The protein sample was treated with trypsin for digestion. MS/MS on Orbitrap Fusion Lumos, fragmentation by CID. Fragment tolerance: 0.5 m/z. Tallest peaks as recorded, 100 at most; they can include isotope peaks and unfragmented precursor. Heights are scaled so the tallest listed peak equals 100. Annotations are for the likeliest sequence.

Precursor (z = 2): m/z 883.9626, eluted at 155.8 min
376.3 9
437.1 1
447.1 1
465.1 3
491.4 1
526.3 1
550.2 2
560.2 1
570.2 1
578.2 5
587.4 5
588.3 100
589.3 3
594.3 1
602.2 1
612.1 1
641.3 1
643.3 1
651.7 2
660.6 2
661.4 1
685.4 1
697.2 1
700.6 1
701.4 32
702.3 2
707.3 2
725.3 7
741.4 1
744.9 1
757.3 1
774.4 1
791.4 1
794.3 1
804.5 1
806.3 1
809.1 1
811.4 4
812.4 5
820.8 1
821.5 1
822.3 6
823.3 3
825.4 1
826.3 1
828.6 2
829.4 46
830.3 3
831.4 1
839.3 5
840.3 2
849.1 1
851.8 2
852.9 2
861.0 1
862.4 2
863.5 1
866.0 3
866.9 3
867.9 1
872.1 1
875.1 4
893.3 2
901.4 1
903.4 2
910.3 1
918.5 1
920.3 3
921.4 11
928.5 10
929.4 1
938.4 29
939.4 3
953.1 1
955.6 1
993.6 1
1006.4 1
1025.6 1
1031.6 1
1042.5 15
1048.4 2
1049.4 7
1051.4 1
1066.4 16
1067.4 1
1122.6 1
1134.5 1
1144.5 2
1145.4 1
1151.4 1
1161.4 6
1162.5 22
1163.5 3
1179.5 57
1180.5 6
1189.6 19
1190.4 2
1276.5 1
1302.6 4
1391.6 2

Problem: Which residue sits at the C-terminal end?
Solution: The residue is lysine (K).

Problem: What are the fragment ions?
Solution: 376.3 is y1, 465.1 is b4, 550.2 is a5, 578.2 is b5, 588.3 is y3, 589.3 is y3 isotope, 701.4 is y4, 702.3 is y4 isotope, 725.3 is b6, 812.4 is y5-NH3, 822.3 is b7-NH3, 823.3 is b7-NH3 isotope, 829.4 is y5, 830.3 is y5 isotope, 839.3 is b7, 840.3 is b7 isotope, 875.1 is p-H2O 2+, 920.3 is b8-H2O, 921.4 is b8-NH3, 928.5 is y6, 929.4 is y6 isotope, 938.4 is b8, 939.4 is b8 isotope, 1042.5 is y7, 1048.4 is b9-H2O, 1049.4 is b9-NH3, 1066.4 is b9, 1067.4 is b9 isotope, 1161.4 is b10-H2O, 1162.5 is b10-NH3, 1163.5 is b10-NH3 isotope, 1179.5 is b10, 1180.5 is b10 isotope, 1189.6 is y8, 1190.4 is y8 isotope, 1302.6 is y9

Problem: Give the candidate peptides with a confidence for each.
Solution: {"DYGEIFNVQLPDK[+229.1629]": "secure, 99%"}

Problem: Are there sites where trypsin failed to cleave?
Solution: No missed cleavages.

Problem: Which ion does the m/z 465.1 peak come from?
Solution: The peak at m/z 465.1 is b4: the first 4 residues (DYGE), charge 1+.

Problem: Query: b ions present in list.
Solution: b4, b5, b6, b7, b8, b9 and b10.